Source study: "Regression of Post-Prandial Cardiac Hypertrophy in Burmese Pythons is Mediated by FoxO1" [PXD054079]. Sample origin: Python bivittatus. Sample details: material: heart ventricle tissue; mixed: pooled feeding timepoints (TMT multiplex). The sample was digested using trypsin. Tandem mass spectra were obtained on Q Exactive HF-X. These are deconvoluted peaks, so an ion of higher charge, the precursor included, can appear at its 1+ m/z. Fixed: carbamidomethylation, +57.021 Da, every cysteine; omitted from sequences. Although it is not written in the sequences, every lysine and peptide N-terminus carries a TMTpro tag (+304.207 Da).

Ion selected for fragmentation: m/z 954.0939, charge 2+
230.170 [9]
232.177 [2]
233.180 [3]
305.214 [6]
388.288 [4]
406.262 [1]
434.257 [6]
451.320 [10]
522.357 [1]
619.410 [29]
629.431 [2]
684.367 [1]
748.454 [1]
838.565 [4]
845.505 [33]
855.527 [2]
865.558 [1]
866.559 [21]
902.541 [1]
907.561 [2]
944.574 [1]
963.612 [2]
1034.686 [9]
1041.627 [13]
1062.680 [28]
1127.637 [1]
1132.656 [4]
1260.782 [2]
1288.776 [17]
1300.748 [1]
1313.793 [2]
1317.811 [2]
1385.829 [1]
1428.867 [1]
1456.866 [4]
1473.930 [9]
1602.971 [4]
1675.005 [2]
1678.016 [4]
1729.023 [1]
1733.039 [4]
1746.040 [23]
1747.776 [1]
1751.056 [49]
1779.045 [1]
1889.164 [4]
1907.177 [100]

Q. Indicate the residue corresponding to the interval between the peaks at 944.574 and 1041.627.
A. The gap comes to 97.053. The residue that fits is proline (P), residue mass 97.053.

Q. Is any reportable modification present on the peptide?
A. No, none.

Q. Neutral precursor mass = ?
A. With 1.00728 as the proton mass, (m/z − 1.00728) × 2 = 1906.173 Da.

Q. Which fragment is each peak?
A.
- y1 +K, 451.320
- y2 +A, 522.357
- y3 +P, 619.410
- y4 +E, 748.454
- y5 +P, 845.505
- y6 +V, 944.574
- y7 +P, 1041.627
- y8 +K, 1473.930
- b1 +E, 434.257
- b2 +K, 866.559
- b3 +P, 963.612
- b4 +V, 1062.680
- b6 +PE, 1288.776
- b7 +P, 1385.829
- b8 +A, 1456.866
- a1, 406.262
- a2, 838.565
- a4, 1034.686
- a6, 1260.782
- a8, 1428.867
- prec, 1907.177
- int KPV, 629.431
- intact tag, 305.214

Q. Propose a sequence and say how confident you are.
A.
#1 EKPVPEPAK [0.99]